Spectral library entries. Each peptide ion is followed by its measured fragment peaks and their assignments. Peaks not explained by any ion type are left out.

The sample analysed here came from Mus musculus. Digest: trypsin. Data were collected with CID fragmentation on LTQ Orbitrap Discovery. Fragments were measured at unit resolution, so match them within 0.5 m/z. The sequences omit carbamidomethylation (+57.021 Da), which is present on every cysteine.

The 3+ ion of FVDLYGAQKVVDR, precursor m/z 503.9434
  219.08 <5> "a2"
  246.97 <7> "b2"
  436.73 <2> "y8++"
  518.27 <7> "y9++"
  561.47 <3> "b10++"
  574.84 <4> "y10++"
  632.52 <100> "y11++"
  682.01 <5> "y12++"
Confidence: confident

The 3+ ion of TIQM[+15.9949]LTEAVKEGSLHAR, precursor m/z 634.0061
  187.14 <7> "a2"
  215.10 <3> "b2"
  449.52 <7> "y8++"
  499.08 <3> "y9++"
  534.27 <2> "y10++"
  562.77 <27> "y15+++"
  598.71 <11> "y11++"
  649.47 <11> "y12++"
  706.12 <16> "y13++"
  769.44 <3> "y7"
  779.76 <22> "y14++"
  834.81 <28> "y15-H2O++ or y15-NH3++"
  843.64 <100> "y15++"
  1196.57 <2> "y11"
Confidence: confident